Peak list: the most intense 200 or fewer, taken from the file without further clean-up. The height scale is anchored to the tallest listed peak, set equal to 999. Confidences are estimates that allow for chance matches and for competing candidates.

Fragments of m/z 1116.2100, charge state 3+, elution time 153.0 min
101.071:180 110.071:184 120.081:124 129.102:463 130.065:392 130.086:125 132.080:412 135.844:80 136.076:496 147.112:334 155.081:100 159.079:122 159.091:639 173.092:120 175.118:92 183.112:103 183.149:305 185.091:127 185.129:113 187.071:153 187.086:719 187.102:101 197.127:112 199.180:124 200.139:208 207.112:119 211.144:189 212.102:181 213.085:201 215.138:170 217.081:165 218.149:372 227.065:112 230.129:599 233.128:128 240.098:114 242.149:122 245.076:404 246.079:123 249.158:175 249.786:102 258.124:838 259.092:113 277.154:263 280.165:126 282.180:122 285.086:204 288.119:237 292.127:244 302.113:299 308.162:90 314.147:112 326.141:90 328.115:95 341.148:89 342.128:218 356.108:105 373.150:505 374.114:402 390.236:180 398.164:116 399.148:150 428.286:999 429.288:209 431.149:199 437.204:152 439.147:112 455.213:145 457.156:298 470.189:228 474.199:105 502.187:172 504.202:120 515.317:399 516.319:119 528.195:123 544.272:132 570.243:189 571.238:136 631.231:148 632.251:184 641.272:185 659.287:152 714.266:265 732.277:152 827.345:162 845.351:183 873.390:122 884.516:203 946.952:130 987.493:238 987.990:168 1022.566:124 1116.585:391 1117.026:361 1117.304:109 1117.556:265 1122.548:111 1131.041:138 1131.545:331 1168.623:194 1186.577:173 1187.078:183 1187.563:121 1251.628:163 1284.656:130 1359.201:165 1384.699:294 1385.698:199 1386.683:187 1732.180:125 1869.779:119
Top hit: AWDEETLLQTADAYQQVTDFHQQLSPIAK - 99%
Modified residues: none
Monoisotopic mass: 3345.6154 Da
Precursor error: -2.1 ppm
Matched intensity: 46%
Bonds covered: 16 of 28
Measured neutral mass: 3345.608 Da
Assignments:
  101.071 immonium Q
  110.071 immonium H
  120.081 immonium F
  129.102 y_1-H2O
  130.086 y_1-NH3
  136.076 immonium Y
  147.112 y_1
  159.091 immonium W
  200.139 y_2-H2O
  218.149 y_2
  230.129 a_2
  249.158 y_5-H2O++
  258.124 b_2
  282.180 int PIA
  288.119 int TAD
  373.150 b_3
  428.286 y_4
  429.288 y_4 isotope
  474.199 a_4
  502.187 b_4
  515.317 y_5
  516.319 y_5 isotope
  631.231 b_5
  714.266 b_6-H2O
  732.277 b_6
  827.345 b_7-H2O
  845.351 b_7
  884.516 y_8
  987.493 y_17++
  987.990 y_17++ isotope
  1122.548 y_20-NH3++
  1131.041 y_20++
  1131.545 y_20++ isotope
  1168.623 y_10
  1186.577 y_21-NH3++
  1187.078 y_21-NH3++ isotope
  1187.563 b_10
  1251.628 y_22++
  1384.699 y_12
  1385.698 y_12 isotope

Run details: The digestion used trypsin. Recorded with HCD fragmentation (instrument: Q Exactive).